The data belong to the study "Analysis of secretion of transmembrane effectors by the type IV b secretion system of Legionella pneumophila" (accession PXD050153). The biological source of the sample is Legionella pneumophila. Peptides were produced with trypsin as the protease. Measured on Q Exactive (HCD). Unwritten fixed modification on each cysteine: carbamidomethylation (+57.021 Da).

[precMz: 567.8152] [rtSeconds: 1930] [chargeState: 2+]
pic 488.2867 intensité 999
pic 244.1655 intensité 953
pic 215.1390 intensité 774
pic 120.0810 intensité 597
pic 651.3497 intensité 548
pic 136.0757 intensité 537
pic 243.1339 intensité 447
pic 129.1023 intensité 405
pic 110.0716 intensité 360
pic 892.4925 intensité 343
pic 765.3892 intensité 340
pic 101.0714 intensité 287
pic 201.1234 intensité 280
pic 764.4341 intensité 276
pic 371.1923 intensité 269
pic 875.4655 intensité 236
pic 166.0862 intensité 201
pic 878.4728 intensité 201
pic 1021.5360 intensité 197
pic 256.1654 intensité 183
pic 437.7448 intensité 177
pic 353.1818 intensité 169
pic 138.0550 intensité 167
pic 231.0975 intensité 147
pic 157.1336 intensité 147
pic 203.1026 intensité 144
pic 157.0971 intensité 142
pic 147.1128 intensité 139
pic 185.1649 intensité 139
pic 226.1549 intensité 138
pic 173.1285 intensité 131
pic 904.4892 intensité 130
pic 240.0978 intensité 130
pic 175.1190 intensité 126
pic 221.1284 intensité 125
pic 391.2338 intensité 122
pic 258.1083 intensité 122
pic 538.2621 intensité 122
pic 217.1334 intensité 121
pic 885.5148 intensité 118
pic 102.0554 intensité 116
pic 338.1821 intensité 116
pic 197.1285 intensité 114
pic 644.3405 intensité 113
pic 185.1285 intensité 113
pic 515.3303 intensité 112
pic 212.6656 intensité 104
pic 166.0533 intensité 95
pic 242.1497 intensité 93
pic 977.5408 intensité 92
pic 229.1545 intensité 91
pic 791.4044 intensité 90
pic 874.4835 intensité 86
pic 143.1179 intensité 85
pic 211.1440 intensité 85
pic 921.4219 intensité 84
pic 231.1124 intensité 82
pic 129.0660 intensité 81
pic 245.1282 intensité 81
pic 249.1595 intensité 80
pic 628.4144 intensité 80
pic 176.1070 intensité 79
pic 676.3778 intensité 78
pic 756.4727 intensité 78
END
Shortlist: {"IEQLYPFPK": "99%"}
Modifications: none | Elemental formula: C56H83N11O14 | Precursor error: +3.3 ppm | Matched intensity: 60% | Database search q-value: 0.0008 | Observed mass: 1133.616 Da
Fragment annotation: 147.11 is y1; 244.17 is y2; 391.23 is y3; 488.29 is y4; 651.35 is y5; 764.43 is y6; 892.49 is y7; 1021.54 is y8; 243.13 is b2; 371.19 is b3; 129.10 is y1-H2O; 226.15 is y2-H2O; 875.47 is y7-NH3; 353.18 is b3-H2O; 215.14 is a2; 217.13 is internal PF-CO; 240.10 is internal EQ-H2O; 242.15 is internal QL; 245.13 is internal PF; 258.11 is internal EQ; 101.07 is Q immonium; 102.06 is E immonium; 120.08 is F immonium; 136.08 is Y immonium